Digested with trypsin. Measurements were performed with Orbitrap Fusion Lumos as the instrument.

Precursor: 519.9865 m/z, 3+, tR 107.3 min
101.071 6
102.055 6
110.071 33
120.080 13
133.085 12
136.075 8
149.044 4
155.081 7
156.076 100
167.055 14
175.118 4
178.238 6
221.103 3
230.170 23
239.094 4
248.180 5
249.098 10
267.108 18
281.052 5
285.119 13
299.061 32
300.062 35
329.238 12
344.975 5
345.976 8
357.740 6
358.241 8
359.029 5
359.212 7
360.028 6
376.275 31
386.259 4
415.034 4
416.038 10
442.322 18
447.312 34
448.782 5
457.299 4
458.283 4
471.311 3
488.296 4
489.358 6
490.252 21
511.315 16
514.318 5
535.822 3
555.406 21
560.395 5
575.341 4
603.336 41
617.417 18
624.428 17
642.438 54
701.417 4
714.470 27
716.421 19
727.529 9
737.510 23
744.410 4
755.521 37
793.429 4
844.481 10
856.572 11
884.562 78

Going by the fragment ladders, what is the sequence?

The precursor sits at m/z 519.9865 with charge 3+, so the neutral mass is 1556.938 Da.

y-ion series, C-terminus onward, starting at 19.018 (water plus a proton):
y1 376.275: +357.257 = K(+229.16)
y2 447.312: +71.037 = A
y3 560.395: +113.083 = L/I
y4 617.417: +57.022 = G
y5 714.470: +97.053 = P
Beyond the last y ion, up to the whole peptide (MH+): 843.47 = a gap (residues unknown)

Stepping through the b ions from the N-terminus, beginning from a proton (1.007):
b1 359.212: +358.205 = E with the terminal +229.16
b2 490.252: +131.040 = M
b3 603.336: +113.084 = L/I
b4 716.421: +113.085 = L/I
b5 844.481: +128.060 = Q

The spectrum is assigned to [TMT6plex]-EMIIQPGIAK[TMT6plex], calculated mass 1556.937 Da. Telling L from I takes more than these masses.

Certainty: 0.99
What each peak is:
603.336 b3
447.312 y2
376.275 y1
714.470 y5
230.170 tag ion
490.252 b2
716.421 b4
617.417 y4
844.481 b5
359.212 b1
102.055 immonium E
101.071 immonium Q
357.740 y5(2+)
560.395 y3
575.341 a3